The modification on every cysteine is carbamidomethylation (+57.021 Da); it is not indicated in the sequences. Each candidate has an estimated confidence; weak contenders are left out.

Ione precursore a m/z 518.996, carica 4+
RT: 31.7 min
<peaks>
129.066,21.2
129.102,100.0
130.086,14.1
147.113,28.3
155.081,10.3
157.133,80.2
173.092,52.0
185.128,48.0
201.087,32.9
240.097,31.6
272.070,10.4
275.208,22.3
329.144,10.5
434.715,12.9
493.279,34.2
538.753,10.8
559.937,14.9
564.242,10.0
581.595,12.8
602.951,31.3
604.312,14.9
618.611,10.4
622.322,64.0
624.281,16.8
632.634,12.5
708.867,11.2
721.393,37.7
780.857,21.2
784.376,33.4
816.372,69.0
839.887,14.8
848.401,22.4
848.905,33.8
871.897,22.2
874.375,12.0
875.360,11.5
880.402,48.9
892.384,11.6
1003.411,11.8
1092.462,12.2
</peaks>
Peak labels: y1 = 147.113, y2 = 275.208, y4 = 493.279, y5 = 622.322, y6 = 721.393, y7(2+) = 434.715, y12(2+) = 780.857, y13(2+) = 816.372, y14(2+) = 880.402, b2 = 185.128, b9(2+) = 538.753, y1-H2O = 129.102, y1-NH3 = 130.086, y5-H2O = 604.312, y13-CH4SO(2+) = 784.376, y14-CH4SO(2+) = 848.401, a2 = 157.133, int(AE-CO) = 173.092, int(AE) = 201.087, int(AEQ) = 329.144, int(ERYD) = 564.242, y14-CH4SO(2+) isotope = 848.905
Best candidate: LAEQAERYDEM[Oxidation]VESMKK 99%
Modifications: oxidation on M11 | Chemical formula: C86H141N23O32S2 | Theoretical neutral mass: 2071.9554 Da | Bonds covered: 11 of 16 | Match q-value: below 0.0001 | Neutral mass: 2071.955 Da | Order not fixed by the main ion series: L1-A2, E6-D9, S14-M15

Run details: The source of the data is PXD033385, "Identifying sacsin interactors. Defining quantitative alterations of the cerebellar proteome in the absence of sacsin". Species in the dataset: Homo sapiens and Mus musculus. Sample conditions: strain: C57BL/6; material: cerebellum; genotype: Sacs knockout; extract: whole tissue lysate (8 M urea); method: Orbitrap Exploris 480. Digestion of the proteins employed trypsin. Fragmentation = HCD.